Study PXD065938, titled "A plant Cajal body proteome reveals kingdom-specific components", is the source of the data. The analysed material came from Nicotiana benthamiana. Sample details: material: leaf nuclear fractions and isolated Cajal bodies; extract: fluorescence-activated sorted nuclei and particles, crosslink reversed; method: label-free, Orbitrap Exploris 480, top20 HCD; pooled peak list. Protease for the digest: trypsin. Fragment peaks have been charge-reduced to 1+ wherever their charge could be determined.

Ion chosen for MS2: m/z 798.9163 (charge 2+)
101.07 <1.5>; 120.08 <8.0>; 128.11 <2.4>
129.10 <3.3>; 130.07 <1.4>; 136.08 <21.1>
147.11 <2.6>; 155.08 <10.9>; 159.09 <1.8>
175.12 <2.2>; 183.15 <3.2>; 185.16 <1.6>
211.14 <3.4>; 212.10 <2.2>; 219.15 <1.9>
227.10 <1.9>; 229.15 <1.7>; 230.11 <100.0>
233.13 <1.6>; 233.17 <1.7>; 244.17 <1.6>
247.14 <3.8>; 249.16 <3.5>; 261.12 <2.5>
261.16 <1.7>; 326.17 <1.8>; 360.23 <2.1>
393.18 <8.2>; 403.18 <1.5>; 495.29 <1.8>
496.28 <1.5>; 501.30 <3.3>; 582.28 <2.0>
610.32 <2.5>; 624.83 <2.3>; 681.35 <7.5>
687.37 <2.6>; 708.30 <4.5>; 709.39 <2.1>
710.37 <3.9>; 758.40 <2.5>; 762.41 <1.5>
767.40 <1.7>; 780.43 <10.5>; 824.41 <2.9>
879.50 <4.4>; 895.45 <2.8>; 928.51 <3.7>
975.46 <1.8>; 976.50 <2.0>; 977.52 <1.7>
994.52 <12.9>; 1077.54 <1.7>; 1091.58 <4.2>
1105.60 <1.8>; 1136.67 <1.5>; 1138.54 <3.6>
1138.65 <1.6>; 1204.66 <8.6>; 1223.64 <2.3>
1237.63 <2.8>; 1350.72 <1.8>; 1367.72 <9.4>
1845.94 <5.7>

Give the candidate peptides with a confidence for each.
VAGGPLGEVVDPLYPGG (99%)

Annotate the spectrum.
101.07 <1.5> unassigned; 120.08 <8.0> unassigned; 128.11 <2.4> unassigned
129.10 <3.3> unassigned; 130.07 <1.4> unassigned; 136.08 <21.1> imm. Y
147.11 <2.6> unassigned; 155.08 <10.9> GP internal; 159.09 <1.8> unassigned
175.12 <2.2> unassigned; 183.15 <3.2> PL-CO internal; 185.16 <1.6> unassigned
211.14 <3.4> PL internal; 212.10 <2.2> y3-H2O; 219.15 <1.9> unassigned
227.10 <1.9> unassigned; 229.15 <1.7> unassigned; 230.11 <100.0> y3
233.13 <1.6> YP-CO internal; 233.17 <1.7> unassigned; 244.17 <1.6> unassigned
247.14 <3.8> unassigned; 249.16 <3.5> unassigned; 261.12 <2.5> YP internal
261.16 <1.7> unassigned; 326.17 <1.8> DPL internal; 360.23 <2.1> unassigned
393.18 <8.2> y4; 403.18 <1.5> unassigned; 495.29 <1.8> b6
496.28 <1.5> PLGEV internal; 501.30 <3.3> unassigned; 582.28 <2.0> unassigned
610.32 <2.5> unassigned; 624.83 <2.3> unassigned; 681.35 <7.5> b8
687.37 <2.6> unassigned; 708.30 <4.5> unassigned; 709.39 <2.1> unassigned
710.37 <3.9> unassigned; 758.40 <2.5> unassigned; 762.41 <1.5> b9-H2O
767.40 <1.7> unassigned; 780.43 <10.5> b9; 824.41 <2.9> unassigned
879.50 <4.4> b10; 895.45 <2.8> unassigned; 928.51 <3.7> unassigned
975.46 <1.8> unassigned; 976.50 <2.0> unassigned; 977.52 <1.7> unassigned
994.52 <12.9> b11; 1077.54 <1.7> unassigned; 1091.58 <4.2> b12
1105.60 <1.8> unassigned; 1136.67 <1.5> unassigned; 1138.54 <3.6> unassigned
1138.65 <1.6> unassigned; 1204.66 <8.6> b13; 1223.64 <2.3> unassigned
1237.63 <2.8> unassigned; 1350.72 <1.8> unassigned; 1367.72 <9.4> b14
1845.94 <5.7> unassigned